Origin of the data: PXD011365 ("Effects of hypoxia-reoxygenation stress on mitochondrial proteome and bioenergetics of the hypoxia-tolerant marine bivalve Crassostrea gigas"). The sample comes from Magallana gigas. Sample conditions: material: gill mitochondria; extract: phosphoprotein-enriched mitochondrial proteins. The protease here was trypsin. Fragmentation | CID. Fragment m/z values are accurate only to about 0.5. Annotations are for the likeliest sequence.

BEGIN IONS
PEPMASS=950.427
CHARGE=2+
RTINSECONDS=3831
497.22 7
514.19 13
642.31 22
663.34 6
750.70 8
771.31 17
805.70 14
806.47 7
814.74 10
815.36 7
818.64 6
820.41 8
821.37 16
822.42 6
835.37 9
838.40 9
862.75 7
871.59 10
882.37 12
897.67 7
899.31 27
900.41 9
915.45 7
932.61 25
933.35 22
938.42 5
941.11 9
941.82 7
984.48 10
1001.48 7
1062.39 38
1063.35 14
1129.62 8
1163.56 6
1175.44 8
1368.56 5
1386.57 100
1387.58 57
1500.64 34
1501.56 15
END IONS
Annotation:
y(5)	642.31
y(6)	771.31
y(7)	899.31
y(8)	1062.39
y(9)	1175.44
y(11)	1386.57
y(12)	1500.64
y(12) 2+	750.70
y(13) 2+	814.74
y(14) 2+	871.59
b(5)	514.19
b(8)	838.40
b(9)	1001.48
b(10)	1129.62
y(7)-NH3	882.37
y(11)-H2O	1368.56
b(5)-NH3	497.22
b(8)-H2O	820.41
b(8)-NH3	821.37
b(9)-NH3	984.48
b(8)-NH3 isotope	822.42
y(7) isotope	900.41
y(8) isotope	1063.35
y(11) isotope	1387.58
y(12) isotope	1501.56
Matches: {"GTIQNPNLYQEGC[+57.0215]YDK": "very high"}
Formula: C81H122N22O29S
Explained intensity: 77%
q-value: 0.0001